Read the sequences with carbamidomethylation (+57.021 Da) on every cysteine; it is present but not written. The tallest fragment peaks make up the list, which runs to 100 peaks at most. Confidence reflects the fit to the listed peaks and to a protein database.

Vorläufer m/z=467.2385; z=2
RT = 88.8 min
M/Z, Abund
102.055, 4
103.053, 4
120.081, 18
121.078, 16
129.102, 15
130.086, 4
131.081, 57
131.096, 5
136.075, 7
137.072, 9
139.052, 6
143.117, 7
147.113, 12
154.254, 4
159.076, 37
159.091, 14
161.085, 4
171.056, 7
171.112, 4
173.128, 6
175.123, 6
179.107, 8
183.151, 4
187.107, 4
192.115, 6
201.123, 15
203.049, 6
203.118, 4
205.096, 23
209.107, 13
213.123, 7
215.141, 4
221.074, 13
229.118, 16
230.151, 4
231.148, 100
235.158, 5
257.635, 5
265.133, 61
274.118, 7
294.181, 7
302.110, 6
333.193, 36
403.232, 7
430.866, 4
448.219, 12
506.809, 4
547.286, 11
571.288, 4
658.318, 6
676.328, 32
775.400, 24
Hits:
1. SAVEVDWK	0.99
Calculated mass: 932.4603 Da
Precursor error: +2.2 ppm
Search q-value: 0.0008
From protein: Rhodanese domain-containing protein (LOC112292707, A0A2K1JBZ1)
Protein positions: 70-77
Species: Physcomitrium patens
Precursor neutral mass: 932.462 Da
Order not shown by the fragments: S1-A2
Identified fragments: 102.055 = immonium E, 129.102 = y1-H2O, 130.086 = y1-NH3, 131.081 = a2, 147.113 = y1, 159.076 = b2, 159.091 = immonium W, 230.151 = a3, 333.193 = y2, 448.219 = y3, 547.286 = y4, 658.318 = y5-H2O, 676.328 = y5, 775.400 = y6

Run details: The specimen is from Physcomitrium patens. Sample conditions: material: protonema; treatment: low light; mixed genotypes: wild type background (plastid roGFP2 sensor line) and gr1 knockout. Protein digestion was performed with trypsin. Acquisition details: instrument Q Exactive, fragmentation HCD.